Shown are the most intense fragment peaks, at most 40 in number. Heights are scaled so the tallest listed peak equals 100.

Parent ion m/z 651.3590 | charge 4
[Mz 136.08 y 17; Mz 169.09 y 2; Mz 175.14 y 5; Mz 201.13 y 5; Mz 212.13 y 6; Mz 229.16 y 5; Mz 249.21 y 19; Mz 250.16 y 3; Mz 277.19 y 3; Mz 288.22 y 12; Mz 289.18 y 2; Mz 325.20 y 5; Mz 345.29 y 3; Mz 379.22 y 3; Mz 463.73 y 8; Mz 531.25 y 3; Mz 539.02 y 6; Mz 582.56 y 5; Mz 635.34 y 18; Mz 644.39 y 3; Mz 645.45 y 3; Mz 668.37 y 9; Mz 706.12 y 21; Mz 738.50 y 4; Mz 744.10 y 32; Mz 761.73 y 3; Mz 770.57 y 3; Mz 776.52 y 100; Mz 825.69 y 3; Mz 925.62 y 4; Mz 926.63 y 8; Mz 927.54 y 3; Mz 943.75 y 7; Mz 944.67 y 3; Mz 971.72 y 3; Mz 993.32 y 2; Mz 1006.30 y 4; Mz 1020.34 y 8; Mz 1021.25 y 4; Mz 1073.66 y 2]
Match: YIPNLVPRPFTLDRDFIQEIR (confidence 99%)
Chemical formula: C121H188N32O32 | Calculated monoisotopic mass: 2601.4067 Da | Mass error: +0.1 ppm | Matched intensity: 71% | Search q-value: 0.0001 | Source protein: Fatty acid synthase (MSMEI_4637, I7GCU8) | Location: 1614-1634 | Neutral mass: 2601.407 Da | Order not shown by the fragments: Y1-I2, N4-L5, P7-R8, P9-D13, R14-E19
Matched peaks: y1 175.14, y2 288.22, y8 2+ 539.02, y13 2+ 825.69, y15 3+ 635.34, y16 3+ 668.37, y18 3+ 744.10, b2 277.19, a2 249.21, y11-NH3 3+ or y11-H2O 3+ 463.73, y17 3+ or b12 2+ 706.12, y19 3+ or y12 2+ 776.52, Imm-Y 136.08

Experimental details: The biological source of the sample is Mycolicibacterium smegmatis. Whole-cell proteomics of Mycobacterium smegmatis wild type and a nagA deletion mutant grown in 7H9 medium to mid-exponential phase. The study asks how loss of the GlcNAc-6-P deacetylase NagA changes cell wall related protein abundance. Sample conditions: material: whole cells; medium: Middlebrook 7H9; time: mid-exponential phase (OD600 0.8); genotype: wild type. Protease used: trypsin. The instrument in this experiment was Orbitrap Fusion. The fragment scans are low resolution (about ±0.5 m/z).